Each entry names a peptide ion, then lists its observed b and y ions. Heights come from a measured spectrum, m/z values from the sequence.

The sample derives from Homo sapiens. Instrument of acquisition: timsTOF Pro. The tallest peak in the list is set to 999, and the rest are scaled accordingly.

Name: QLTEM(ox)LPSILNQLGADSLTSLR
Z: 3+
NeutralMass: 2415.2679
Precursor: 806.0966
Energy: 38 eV
masses: [343.198, 375.235, 472.240, 476.283, 580.817, 589.367, 619.276, 637.839, 676.399, 694.381, 732.360, 791.426, 794.439, 829.412, 862.463, 899.507, 916.444, 919.484, 1029.529, 1032.568, 1142.613, 1160.627, 1256.656, 1274.670]
heights: [592, 844, 514, 543, 349, 621, 514, 834, 437, 446, 407, 446, 107, 116, 543, 398, 398, 999, 97, 291, 378, 640, 107, 485]
annotation: ["b3", "y3", "b4", "y4", "y11(2+)", "y5", "b5", "y12(2+)", "y6", "y13(2+)", "b6", "y7", "y15(2+)", "b7", "y8", "y17(2+)", "b8", "y9", "b9", "y10", "b10", "y11", "b11", "y12"]

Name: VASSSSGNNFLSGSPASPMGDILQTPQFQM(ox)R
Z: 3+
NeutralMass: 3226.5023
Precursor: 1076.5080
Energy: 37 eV
masses: [258.145, 345.177, 411.700, 432.209, 450.213, 462.224, 526.253, 576.262, 582.795, 597.281, 690.305, 725.340, 725.361, 804.348, 822.393, 839.408, 882.924, 923.440, 951.417, 966.969, 1010.485, 1038.996, 1051.499, 1064.501, 1082.512, 1139.054, 1151.533, 1164.583, 1212.588, 1269.609, 1277.667, 1295.586, 1326.631, 1355.142, 1392.694, 1449.715, 1463.676, 1485.690, 1550.708]
heights: [297, 177, 500, 424, 531, 519, 563, 63, 677, 493, 209, 228, 297, 316, 999, 557, 582, 474, 386, 696, 171, 538, 664, 171, 228, 310, 297, 253, 557, 430, 152, 405, 291, 171, 392, 63, 63, 145, 63]
annotation: ["b3", "b4", "y6(2+)", "b5", "y3", "y7(2+)", "y8(2+)", "b7", "y9(2+)", "y4", "b8", "y5", "y12(2+)", "b9", "y6", "y14(2+)", "y15(2+)", "y7", "b10", "y17(2+)", "y18(2+)", "y19(2+)", "y8", "b11", "y20(2+)", "y21(2+)", "b12", "y9", "y22(2+)", "y23(2+)", "y10", "b14", "y24(2+)", "y25(2+)", "y11", "y12", "b16", "y28(2+)", "b17"]

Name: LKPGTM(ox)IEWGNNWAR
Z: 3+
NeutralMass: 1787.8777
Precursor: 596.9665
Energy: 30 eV
masses: [242.186, 246.156, 322.675, 432.235, 452.215, 546.278, 644.344, 660.321, 717.343, 757.428, 774.357, 886.470, 903.422, 1032.465, 1145.549]
heights: [558, 831, 473, 494, 894, 463, 505, 999, 505, 925, 463, 273, 915, 442, 789]
annotation: ["b2", "y2", "b6(2+)", "y3", "y7(2+)", "y4", "b6", "y5", "y6", "b7", "y13(2+)", "b8", "y7", "y8", "y9"]

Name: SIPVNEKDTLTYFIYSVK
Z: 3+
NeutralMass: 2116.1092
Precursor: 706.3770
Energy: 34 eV
masses: [298.176, 496.277, 510.774, 609.361, 640.330, 739.401, 756.429, 860.943, 910.477, 919.492, 959.004, 1020.540, 1133.624, 1234.672]
heights: [367, 928, 775, 469, 836, 296, 469, 999, 459, 642, 550, 133, 214, 112]
annotation: ["b3", "y4", "y8(2+)", "y5", "b6", "y12(2+)", "y6", "y14(2+)", "y15(2+)", "y7", "y16(2+)", "y8", "y9", "y10"]

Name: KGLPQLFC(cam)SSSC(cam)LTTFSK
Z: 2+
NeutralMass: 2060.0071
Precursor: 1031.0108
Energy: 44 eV
masses: [234.145, 299.208, 381.213, 396.261, 482.261, 524.319, 637.403, 696.393, 784.472, 943.455, 1030.487, 1031.534]
heights: [476, 976, 511, 267, 558, 476, 325, 593, 244, 453, 999, 639]
annotation: ["y2", "b3", "y3", "b4", "y4", "b5", "b6", "y6", "b7", "y8", "y9", "b9"]